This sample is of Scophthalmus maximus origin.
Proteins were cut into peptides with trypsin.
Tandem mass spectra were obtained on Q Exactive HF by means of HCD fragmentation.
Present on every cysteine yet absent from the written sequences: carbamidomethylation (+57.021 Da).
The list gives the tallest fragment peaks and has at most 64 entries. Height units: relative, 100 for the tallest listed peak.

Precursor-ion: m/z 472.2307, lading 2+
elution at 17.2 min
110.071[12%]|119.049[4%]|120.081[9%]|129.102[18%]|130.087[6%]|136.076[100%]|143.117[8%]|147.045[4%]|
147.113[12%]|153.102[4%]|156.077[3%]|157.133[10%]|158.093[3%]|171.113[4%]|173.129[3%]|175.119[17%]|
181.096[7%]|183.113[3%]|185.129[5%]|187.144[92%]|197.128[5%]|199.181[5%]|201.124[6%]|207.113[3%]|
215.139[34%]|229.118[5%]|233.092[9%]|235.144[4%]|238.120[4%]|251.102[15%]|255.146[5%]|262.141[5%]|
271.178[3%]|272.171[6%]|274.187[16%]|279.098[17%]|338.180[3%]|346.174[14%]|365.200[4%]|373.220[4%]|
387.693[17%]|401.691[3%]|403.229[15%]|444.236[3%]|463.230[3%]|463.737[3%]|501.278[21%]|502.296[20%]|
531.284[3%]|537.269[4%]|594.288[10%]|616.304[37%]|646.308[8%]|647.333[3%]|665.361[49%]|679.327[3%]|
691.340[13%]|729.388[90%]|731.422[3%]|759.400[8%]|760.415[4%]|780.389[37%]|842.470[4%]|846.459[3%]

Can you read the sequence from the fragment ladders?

Precursor m/z 472.2307, charge 2+, neutral mass 942.447 Da.

y ions in order from the C-terminus, measured from water plus a proton (19.018):
y1 175.119: +156.101 = R
y2 274.187: +99.068 = V
y3 403.229: +129.042 = E
y4 502.296: +99.067 = V
y5 665.361: +163.065 = Y
y6 780.389: +115.028 = D
Mass difference, last y ion to MH+: 163.07 = Y

It matches YDYVEVR, which is 942.445 Da by calculation.

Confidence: 0.99
Identified fragments: 136.076 Imm-Y | 158.093 y1-NH3 | 175.119 y1 | 251.102 a2 | 274.187 y2 | 279.098 b2 | 403.229 y3 | 502.296 y4 | 665.361 y5 | 780.389 y6
Probably mixed in: TLLDQTPR, charge 2, m/z 472.27; its peaks: 215.139 b2 | 272.171 y2 | 373.220 y3 | 501.278 y4 | 616.304 y5 | 729.388 y6 | 842.470 y7